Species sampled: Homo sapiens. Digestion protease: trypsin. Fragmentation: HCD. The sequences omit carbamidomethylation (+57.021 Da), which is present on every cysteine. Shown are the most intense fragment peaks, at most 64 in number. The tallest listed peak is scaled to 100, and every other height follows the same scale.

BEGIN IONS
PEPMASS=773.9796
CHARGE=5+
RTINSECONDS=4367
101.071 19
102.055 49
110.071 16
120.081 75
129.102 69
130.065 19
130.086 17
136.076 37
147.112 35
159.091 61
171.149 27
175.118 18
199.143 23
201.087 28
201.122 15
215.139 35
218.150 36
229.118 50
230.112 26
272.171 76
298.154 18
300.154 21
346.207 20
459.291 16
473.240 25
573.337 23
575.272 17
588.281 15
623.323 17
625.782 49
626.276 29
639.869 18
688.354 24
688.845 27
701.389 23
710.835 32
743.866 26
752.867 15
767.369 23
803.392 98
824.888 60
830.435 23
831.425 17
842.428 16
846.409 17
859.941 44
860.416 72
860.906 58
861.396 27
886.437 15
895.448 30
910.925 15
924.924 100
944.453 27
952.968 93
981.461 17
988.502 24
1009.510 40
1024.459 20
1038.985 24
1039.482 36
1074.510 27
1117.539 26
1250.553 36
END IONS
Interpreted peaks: 147.11 = y1; 218.15 = y2; 346.21 = y3; 459.29 = y4; 573.34 = y5; 701.39 = y6; 830.44 = y7; 988.50 = y9; 1117.54 = y10; 623.32 = y11^2; 688.85 = y12^2; 752.87 = y13^2; 803.39 = y14^2; 859.94 = y15^2; 895.45 = y16^2; 952.97 = y17^2; 1009.51 = y18^2; 575.27 = b4; 688.35 = b5; 710.84 = b11^2; 767.37 = b12^2; 824.89 = b13^2; 860.42 = b14^2; 924.92 = b15^2; 981.46 = b16^2; 1038.99 = b17^2; 1074.51 = b18^2; 129.10 = y1-18; 130.09 = y1-17; 201.12 = y2-17; 743.87 = y13-18^2; 886.44 = y16-18^2; 944.45 = y17-17^2; 298.15 = b2-17; 201.09 = AE internal; 215.14 = LT internal; 229.12 = LD internal; 230.11 = TQ internal; 300.15 = LDA internal; 101.07 = immonium Q; 102.06 = immonium E; 159.09 = immonium W; 1039.48 = b17^2 iso1
Potential peptides: {"WKEMLDKCLTDLDAEIDALTQMKESAEQNLQAK": "99%"}
Elemental formula: C164H269N43O58S3
Calculated monoisotopic mass: 3864.8584 Da
Error: +0.8 ppm
Share of listed intensity explained: 70%
Backbone bonds with an ion: 23 of 32
Protein's organism: Homo sapiens
Order not fixed by the main ion series: W1-M4, D6-D11, S25-A26